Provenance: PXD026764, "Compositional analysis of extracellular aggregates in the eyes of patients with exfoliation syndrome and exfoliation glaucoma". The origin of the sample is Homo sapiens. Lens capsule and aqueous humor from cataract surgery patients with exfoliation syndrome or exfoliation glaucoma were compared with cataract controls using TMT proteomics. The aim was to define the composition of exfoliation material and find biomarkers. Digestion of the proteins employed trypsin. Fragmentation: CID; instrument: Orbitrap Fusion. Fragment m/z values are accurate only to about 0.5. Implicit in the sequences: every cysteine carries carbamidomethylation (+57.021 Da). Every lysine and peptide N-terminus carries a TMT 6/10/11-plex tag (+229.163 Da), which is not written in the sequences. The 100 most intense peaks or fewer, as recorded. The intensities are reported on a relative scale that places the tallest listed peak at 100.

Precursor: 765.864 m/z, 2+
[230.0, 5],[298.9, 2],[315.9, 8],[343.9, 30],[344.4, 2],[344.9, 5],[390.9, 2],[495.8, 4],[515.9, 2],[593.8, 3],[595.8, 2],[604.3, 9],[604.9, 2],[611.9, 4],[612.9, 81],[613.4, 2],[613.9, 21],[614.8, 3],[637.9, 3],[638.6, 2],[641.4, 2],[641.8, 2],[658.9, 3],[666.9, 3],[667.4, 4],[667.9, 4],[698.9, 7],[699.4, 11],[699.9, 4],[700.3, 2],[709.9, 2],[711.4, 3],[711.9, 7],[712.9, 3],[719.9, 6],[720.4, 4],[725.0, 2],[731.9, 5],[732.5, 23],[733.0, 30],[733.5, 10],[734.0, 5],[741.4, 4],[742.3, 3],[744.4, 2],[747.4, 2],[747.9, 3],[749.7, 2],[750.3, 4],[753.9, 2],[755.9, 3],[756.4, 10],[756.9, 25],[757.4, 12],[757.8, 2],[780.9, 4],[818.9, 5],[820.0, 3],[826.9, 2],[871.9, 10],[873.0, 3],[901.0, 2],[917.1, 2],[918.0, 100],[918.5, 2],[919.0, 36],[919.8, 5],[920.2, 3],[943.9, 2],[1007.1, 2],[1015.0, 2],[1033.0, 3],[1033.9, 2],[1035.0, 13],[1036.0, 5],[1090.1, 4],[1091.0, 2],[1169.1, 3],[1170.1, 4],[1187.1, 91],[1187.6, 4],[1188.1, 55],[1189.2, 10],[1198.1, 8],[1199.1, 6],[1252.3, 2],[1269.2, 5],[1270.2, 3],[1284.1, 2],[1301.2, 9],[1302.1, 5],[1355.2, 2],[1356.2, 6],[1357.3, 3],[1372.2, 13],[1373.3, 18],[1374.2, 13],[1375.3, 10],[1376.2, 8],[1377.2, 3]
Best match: NPGDVCYYASR (85%)
Elemental formula: C63[13C]4H100N17[15N]O21S
Monoisotopic mass: 1529.7136 Da
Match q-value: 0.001
Source protein: Collagen alpha-2(IV) chain (COL4A2, P08572)
Order taken from the database: none
Labelled peaks: b_1 (343.9), y_4 (495.8), b_4 (612.9), y_5 (658.9), b_5 (711.9), b_5 M+1 (712.9), precursor-H2O++ (756.4), precursor-NH3++ (757.4), y_6 (818.9), y_6 M+1 (820.0), b_6 (871.9), b_6 M+1 (873.0), y_7 (918.0), y_8 (1033.0), y_8 M+1 (1033.9), b_7 (1035.0), b_7 M+1 (1036.0), y_9 (1090.1), y_9 M+1 (1091.0), y_10-H2O (1169.1), y_10 (1187.1), b_8 (1198.1), b_8 M+1 (1199.1), b_9-NH3 (1252.3), b_9 (1269.2), b_9 M+1 (1270.2), b_10 (1356.2), b_10 M+1 (1357.3)